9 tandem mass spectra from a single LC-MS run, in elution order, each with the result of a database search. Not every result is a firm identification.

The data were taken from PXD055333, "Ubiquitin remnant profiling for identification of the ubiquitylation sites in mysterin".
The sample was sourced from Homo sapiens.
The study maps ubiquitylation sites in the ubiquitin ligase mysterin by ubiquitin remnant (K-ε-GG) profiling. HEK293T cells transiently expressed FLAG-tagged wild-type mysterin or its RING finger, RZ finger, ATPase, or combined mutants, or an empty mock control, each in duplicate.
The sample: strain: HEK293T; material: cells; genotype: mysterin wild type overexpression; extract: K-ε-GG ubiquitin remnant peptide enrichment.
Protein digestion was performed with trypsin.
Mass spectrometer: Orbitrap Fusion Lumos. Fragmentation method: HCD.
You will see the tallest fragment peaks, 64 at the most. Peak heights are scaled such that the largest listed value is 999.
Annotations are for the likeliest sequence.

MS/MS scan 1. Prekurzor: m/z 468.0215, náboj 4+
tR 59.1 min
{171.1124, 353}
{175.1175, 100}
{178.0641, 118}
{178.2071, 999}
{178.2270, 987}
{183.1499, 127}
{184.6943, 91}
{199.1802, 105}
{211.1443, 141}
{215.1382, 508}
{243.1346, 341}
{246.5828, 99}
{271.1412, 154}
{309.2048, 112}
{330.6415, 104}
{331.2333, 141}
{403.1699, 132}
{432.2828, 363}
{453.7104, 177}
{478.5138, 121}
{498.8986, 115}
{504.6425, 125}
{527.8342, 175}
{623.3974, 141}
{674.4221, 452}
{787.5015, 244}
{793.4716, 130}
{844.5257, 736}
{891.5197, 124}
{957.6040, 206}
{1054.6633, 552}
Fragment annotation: y7 at 844.5257, y9 at 1054.6633, y5 at 674.4221, y4 at 432.2828, b2 at 171.1124, y6 at 787.5015, y8 at 957.6040, y9²⁺ at 527.8342, y3 at 331.2333
Ranked matches:
1. AVLEC[Carbamidomethyl]K[GG]PLGIK[GG]TALK: 0.90
Calculated monoisotopic mass: 1868.0554 Da; Bond coverage: 8 of 14; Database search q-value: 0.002; Taxon: Homo sapiens

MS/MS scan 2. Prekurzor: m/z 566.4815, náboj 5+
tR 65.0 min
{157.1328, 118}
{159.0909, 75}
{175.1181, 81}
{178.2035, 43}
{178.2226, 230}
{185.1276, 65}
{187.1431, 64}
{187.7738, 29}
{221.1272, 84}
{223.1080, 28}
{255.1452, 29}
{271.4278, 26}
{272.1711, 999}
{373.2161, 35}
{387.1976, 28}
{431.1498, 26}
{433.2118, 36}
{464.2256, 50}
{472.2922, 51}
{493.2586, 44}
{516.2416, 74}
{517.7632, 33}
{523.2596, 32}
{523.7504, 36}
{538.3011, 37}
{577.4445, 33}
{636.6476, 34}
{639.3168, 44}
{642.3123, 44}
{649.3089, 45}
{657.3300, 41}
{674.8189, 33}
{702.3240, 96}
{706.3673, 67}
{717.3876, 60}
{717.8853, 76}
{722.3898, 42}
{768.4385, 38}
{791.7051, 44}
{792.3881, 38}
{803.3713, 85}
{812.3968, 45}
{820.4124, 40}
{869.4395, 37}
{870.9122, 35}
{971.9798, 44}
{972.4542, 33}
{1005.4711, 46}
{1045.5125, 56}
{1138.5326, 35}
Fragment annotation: y2 at 272.1711, a2 at 157.1328, y5 at 702.3240, y6 at 803.3713, y1 at 175.1181, imm(W) at 159.0909, y4 at 516.2416, b2 at 185.1276, y8 at 1005.4711, y18³⁺ at 792.3881, y10²⁺ at 674.8189, internal-PN[Deamidated]GRP at 523.2596, y2-NH3 at 255.1452, y3 at 387.1976
Ranked matches:
1. IAPN[Deamidated]GRPFFIDHNTK[GG]TTTWEDPR: 0.70
2. IAPNGRPFFIDHN[Deamidated]TK[GG]TTTWEDPR: 0.15
Taxon: Homo sapiens

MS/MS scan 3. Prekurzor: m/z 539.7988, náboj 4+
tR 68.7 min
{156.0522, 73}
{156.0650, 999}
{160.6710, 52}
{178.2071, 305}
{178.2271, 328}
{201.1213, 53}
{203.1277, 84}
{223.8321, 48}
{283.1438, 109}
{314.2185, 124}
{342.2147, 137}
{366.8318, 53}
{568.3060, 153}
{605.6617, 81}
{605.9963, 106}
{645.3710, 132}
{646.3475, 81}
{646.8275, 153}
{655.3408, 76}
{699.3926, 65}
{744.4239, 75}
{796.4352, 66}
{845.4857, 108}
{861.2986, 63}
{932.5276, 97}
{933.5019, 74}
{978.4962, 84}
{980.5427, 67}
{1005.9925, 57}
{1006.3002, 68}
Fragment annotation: b2 at 342.2147, y5 at 645.3710, a2 at 314.2185, y7 at 845.4857, y15³⁺ 13C at 605.9963, y8 at 932.5276, y15³⁺ at 605.6617, b5 at 796.4352
Ranked matches:
1. K[GG]VPDK[GG]LLDSSTVTHLFK: 0.40

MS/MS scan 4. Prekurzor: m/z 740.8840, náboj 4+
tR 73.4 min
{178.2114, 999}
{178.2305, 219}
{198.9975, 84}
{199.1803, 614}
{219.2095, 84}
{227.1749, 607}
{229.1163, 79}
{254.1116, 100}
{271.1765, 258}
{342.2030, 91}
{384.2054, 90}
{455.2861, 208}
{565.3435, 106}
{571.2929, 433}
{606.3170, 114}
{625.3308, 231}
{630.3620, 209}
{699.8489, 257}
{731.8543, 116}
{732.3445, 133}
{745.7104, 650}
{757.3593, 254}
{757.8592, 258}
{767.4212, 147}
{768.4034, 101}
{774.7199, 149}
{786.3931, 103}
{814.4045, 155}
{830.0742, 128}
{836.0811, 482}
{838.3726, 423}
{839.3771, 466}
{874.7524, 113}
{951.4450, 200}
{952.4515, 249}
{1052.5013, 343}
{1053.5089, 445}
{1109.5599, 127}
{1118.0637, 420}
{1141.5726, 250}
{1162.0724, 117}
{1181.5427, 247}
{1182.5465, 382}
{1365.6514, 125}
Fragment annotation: y20³⁺ at 745.7104, a2 at 199.1803, b2 at 227.1749, y23³⁺ at 836.0811, y10²⁺ at 571.2929, y20²⁺ at 1118.0637, y14²⁺ 13C at 757.8592, y13²⁺ at 699.8489, y14²⁺ at 757.3593, y10 at 1141.5726, y6 at 630.3620, b4 at 455.2861, y21³⁺ at 774.7199, y7 at 767.4212, y20-NH3²⁺ at 1109.5599, internal-LLD at 342.2030, y7²⁺ at 384.2054, internal-LD at 229.1163
Ranked matches:
1. LLLDPSSPPTK[GG]ALN[Deamidated]GAEPNYHSLPSAR: 0.85
Calculated monoisotopic mass: 2959.5039 Da; Bond coverage: 9 of 26; Taxon: Homo sapiens

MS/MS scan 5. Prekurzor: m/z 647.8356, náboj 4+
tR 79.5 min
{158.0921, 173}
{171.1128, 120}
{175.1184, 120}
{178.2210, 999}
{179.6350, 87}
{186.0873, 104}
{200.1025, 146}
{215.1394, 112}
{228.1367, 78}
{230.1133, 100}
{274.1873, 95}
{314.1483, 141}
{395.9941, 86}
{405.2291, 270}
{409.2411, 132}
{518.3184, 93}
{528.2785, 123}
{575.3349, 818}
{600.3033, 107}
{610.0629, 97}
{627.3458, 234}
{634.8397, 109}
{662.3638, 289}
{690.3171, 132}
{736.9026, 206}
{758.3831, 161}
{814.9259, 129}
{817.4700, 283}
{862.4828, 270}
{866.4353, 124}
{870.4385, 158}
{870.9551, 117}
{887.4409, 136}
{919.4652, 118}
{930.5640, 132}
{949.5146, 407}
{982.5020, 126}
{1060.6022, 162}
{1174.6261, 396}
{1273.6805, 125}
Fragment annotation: y5 at 575.3349, y9 at 1174.6261, y6 at 817.4700, y3 at 405.2291, b5 at 627.3458, y12²⁺ at 736.9026, y1-NH3 at 158.0921, b6 at 758.3831, internal-QA at 200.1025, b7 at 887.4409, y6²⁺ at 409.2411, y7 at 930.5640, y10 at 1273.6805, b4 at 528.2785, b2 at 171.1128, y1 at 175.1184, internal-DELK[GG] at 600.3033, internal-TQ at 230.1133, y2 at 274.1873, y4 at 518.3184, internal-QV at 228.1367
Ranked matches:
1. GLDK[GG]VMETQAQVDELK[GG]GIMVR: 0.90
Calculated monoisotopic mass: 2587.3098 Da; Bond coverage: 15 of 20; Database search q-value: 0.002; Taxon: Homo sapiens

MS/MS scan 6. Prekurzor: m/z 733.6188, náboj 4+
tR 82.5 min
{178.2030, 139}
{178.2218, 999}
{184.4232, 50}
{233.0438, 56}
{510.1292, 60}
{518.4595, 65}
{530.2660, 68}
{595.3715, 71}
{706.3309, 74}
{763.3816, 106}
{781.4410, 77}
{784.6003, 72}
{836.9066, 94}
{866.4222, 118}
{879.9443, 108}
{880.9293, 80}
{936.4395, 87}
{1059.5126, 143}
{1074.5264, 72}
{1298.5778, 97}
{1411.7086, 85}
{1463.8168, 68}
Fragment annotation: b8 at 1059.5126, y14²⁺ at 879.9443, y10 at 1298.5778, y7 at 936.4395, b6 at 781.4410, y11²⁺ at 706.3309, b4 at 595.3715, b8²⁺ at 530.2660
Ranked matches:
1. RK[GG]PVEGYDISFLITNFHTEQMYK as its M+1 isotope: 0.90
Calculated monoisotopic mass: 2929.4433 Da; Bond coverage: 7 of 22; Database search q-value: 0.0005; Taxon: Homo sapiens

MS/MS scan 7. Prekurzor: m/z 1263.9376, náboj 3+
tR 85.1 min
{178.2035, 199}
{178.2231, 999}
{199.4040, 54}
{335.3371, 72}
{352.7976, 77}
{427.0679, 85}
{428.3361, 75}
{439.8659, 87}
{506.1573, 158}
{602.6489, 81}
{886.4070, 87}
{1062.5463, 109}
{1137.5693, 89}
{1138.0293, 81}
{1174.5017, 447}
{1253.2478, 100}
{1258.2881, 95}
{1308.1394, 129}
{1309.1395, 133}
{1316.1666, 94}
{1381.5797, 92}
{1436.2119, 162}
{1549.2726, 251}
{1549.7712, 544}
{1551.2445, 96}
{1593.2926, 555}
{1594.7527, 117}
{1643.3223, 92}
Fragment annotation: y27²⁺ 13C at 1549.7712, y11 at 1174.5017, y27²⁺ at 1549.2726, b4 at 506.1573, b22²⁺ at 1308.1394, b20²⁺ at 1137.5693
Ranked matches:
1. C[Carbamidomethyl]SEEVSPMQLIKQNIFGPSQK[GG]VPGGEQEDAESR as its M+1 isotope: 0.30
2. C[Carbamidomethyl]SEEVSPMQLIK[GG]QNIFGPSQKVPGGEQEDAESR as its M+1 isotope: 0.20
Localization is not certain.

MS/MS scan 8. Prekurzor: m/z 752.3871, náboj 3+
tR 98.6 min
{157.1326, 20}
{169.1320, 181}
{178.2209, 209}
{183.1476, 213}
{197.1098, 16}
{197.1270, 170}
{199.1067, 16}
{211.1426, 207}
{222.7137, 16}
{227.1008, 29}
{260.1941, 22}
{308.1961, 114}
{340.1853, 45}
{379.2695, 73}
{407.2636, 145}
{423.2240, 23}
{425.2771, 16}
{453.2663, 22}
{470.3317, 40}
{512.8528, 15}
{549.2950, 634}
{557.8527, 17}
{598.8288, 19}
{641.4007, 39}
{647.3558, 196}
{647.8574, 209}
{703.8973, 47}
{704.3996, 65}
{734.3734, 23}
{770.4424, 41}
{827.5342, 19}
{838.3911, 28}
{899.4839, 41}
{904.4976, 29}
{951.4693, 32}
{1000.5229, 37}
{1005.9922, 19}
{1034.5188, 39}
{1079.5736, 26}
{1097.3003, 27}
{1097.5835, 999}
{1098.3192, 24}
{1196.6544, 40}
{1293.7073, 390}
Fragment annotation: y9 at 1097.5835, y9²⁺ at 549.2950, y11 at 1293.7073, y11²⁺ 13C at 647.8574, y11²⁺ at 647.3558, internal-PV-CO at 169.1320, internal-PV at 197.1270, y10 at 1196.6544, y9-H2O at 1079.5736, y2 at 260.1941, y10²⁺ at 598.8288
Ranked matches:
1. AEKEM[Oxidation]KNNPVHLITEEDLK as its M+1 isotope: 0.45

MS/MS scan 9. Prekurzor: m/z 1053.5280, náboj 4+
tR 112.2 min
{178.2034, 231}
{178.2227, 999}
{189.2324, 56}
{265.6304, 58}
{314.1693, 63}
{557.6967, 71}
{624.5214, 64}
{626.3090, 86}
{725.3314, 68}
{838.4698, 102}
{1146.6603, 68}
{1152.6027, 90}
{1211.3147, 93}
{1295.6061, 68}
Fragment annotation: y7 at 838.4698, y5 at 626.3090, b12²⁺ at 725.3314, b22²⁺ at 1295.6061
Ranked matches:
1. AMEVDERPTEQYSDIGGLDK[GG]QIQELVEAIVLPMNHK as its M+1 isotope: 0.60